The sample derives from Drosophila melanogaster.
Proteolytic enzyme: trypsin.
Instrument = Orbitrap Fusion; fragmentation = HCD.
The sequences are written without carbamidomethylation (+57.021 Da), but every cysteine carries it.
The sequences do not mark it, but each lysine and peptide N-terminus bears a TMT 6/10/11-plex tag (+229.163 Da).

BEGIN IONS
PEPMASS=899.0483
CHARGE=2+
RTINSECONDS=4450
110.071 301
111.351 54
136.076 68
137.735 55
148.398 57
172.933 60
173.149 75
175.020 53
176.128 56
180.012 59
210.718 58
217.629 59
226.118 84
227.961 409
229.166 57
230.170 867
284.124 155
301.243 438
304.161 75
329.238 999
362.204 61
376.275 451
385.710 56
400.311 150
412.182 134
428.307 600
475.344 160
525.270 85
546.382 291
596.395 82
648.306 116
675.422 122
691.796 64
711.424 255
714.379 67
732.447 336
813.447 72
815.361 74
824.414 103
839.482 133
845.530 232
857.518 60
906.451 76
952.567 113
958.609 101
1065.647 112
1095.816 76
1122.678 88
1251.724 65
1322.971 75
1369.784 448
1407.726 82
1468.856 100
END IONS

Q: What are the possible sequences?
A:
1. VVPADQLLGEAVK (prob. 0.99)

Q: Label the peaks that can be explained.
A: 230.170 (intact tag) | 284.124 (int PAD) | 301.243 (a1) | 329.238 (b1) | 376.275 (y1) | 400.311 (a2) | 412.182 (int PADQ) | 428.307 (b2) | 475.344 (y2) | 525.270 (int PADQL) | 546.382 (y3) | 596.395 (b4) | 675.422 (y4) | 711.424 (b5) | 732.447 (y5) | 839.482 (b6) | 845.530 (y6) | 952.567 (b7) | 958.609 (y7) | 1065.647 (b8) | 1122.678 (b9) | 1251.724 (b10) | 1369.784 (y11) | 1468.856 (y12)